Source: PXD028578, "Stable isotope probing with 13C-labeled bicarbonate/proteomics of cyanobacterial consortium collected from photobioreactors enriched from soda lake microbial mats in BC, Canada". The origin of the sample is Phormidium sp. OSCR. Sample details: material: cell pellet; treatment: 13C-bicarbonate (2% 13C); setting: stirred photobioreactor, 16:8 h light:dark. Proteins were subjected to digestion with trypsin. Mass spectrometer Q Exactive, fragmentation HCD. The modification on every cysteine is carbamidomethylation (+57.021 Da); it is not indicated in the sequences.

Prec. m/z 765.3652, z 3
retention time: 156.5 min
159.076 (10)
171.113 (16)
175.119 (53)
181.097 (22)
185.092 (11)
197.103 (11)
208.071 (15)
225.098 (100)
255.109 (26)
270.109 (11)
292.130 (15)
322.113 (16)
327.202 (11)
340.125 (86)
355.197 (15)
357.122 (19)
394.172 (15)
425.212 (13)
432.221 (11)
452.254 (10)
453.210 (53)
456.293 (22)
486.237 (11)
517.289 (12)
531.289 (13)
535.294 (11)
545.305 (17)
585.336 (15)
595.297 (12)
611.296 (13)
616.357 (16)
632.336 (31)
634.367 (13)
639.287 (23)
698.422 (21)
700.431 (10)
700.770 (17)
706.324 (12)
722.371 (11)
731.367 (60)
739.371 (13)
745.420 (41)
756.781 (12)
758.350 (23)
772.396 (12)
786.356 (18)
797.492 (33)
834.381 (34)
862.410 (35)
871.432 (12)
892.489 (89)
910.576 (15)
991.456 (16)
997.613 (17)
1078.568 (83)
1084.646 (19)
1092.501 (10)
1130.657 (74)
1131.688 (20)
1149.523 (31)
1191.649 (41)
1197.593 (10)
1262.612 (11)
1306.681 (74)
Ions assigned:
ion	m/z
y1	175.119
y3	432.221
y4	545.305
y6	731.367
y7	862.410
y8	991.456
y9	1092.501
y10	1149.523
y11	1262.612
b5	486.237
b7	706.324
b8	834.381
Best match: MPSAVGYQPTLGTEMGELQER, 99%
PTMs: none; Molecular formula: C97H156N26O34S2; Intensity explained: 19%; Observed mass: 2293.074 Da; Order taken from the database: M1-V5, G6-Y7, P9-T10, G16-E17, Q19-E20